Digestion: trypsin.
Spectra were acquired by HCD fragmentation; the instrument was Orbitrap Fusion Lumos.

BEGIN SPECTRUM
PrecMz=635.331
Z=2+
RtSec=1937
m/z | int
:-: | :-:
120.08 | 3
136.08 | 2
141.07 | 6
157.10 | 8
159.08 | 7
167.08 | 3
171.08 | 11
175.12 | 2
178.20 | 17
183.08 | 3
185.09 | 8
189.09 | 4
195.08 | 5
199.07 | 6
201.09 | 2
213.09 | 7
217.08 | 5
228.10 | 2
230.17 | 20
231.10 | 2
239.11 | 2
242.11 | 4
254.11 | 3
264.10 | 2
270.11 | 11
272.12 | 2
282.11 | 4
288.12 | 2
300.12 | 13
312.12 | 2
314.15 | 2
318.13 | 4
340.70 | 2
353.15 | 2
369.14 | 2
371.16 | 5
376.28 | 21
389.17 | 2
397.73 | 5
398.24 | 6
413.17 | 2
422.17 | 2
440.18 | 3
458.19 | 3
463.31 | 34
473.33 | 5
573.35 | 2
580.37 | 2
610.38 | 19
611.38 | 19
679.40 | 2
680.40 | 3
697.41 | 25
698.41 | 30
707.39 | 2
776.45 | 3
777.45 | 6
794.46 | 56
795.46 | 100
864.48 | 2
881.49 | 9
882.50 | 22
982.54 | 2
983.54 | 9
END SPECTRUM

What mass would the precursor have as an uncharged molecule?
Result 1268.647 Da; calc: (m/z − 1.00728) × 2.

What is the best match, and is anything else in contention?
ASETSPSFSK(tmt), confident

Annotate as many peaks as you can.
794.46 = y5; 463.31 = y2; 697.41 = y4; 376.28 = y1; 230.17 = intact tag; 610.38 = y3; 300.12 = int SET-H2O; 270.11 = b3-H2O; 881.49 = y6; 159.08 = b2; 141.07 = b2-H2O; 371.16 = b4-H2O; 397.73 = y5 2+; 318.13 = int SET; 458.19 = b5-H2O; 776.45 = y5-H2O; 120.08 = immonium F; 254.11 = int SPS-H2O; 389.17 = b4; 982.54 = y7; 679.40 = y4-H2O; 288.12 = b3; 272.12 = int SPS

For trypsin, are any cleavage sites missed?
Count: 0.

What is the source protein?
Ataxin-2 (Atxn2, O70305), residues 737 to 746.